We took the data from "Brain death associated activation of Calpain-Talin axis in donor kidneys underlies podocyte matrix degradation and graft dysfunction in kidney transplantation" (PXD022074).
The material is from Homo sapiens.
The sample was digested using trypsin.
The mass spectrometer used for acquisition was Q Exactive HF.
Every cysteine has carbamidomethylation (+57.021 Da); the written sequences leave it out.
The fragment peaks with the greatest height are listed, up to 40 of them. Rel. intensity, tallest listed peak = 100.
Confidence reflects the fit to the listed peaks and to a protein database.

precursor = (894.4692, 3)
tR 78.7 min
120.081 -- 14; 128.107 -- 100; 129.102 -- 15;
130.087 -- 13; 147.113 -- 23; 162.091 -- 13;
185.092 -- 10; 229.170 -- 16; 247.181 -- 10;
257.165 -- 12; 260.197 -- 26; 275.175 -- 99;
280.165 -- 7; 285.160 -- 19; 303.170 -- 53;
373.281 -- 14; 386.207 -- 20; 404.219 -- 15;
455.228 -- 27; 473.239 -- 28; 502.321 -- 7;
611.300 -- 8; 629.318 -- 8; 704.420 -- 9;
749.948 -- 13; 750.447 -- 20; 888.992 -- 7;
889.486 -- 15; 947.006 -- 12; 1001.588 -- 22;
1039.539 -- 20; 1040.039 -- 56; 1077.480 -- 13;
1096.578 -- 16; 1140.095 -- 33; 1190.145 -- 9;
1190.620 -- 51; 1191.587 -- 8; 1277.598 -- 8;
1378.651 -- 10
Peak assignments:
m/z 120.081: immonium F
m/z 128.107: a1
m/z 129.102: y1-H2O
m/z 130.087: y1-NH3
m/z 147.113: y1
m/z 185.092: PS internal
m/z 260.197: y2
m/z 275.175: a2
m/z 285.160: b2-H2O
m/z 303.170: b2
m/z 373.281: y3
m/z 386.207: b3-H2O
m/z 404.219: b3
m/z 473.239: b4-H2O
m/z 502.321: y4
m/z 629.318: PSITTE internal
m/z 704.420: y6
m/z 749.948: y13^2
m/z 750.447: y13^2+i
m/z 888.992: y15^2
m/z 889.486: y15^2+i
m/z 1001.588: y9
m/z 1039.539: y18^2
First choice: [Acetyl]-IFTSIGEDYDERVLPSITTEILK
Match confidence: 0.85
Error: +0.4 ppm
Intensity explained: 65%
From protein: Prohibitin 1 (PHB1, P35232)
Position in protein: 106-128
Species: Homo sapiens
Residues the ladder does not order: I1-F2, S4-I5, G6-D8, Y9-D10, E11-L14, P15-I17